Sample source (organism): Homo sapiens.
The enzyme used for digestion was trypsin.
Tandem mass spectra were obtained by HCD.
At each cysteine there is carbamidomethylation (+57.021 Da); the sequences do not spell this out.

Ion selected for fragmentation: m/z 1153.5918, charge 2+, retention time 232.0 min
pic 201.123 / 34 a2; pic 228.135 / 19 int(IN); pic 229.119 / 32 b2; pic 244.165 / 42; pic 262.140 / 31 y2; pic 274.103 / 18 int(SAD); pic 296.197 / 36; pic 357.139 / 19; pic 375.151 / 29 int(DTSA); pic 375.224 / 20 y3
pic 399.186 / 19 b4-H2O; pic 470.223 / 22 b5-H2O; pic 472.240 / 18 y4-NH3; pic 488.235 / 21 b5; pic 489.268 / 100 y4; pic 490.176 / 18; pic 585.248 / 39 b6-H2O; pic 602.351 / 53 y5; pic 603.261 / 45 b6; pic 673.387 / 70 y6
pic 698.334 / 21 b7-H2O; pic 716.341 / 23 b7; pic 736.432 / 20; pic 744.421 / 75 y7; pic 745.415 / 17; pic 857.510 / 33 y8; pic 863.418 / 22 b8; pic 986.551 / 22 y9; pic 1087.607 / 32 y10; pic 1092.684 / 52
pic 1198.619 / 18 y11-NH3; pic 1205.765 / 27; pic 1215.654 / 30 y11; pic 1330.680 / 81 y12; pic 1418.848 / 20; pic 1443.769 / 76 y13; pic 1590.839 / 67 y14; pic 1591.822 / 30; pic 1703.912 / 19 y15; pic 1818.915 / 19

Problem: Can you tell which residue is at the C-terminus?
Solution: Lysine (K).

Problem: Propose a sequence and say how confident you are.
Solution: {"LDTSADLFLDQTELAAINLDK": "99%"}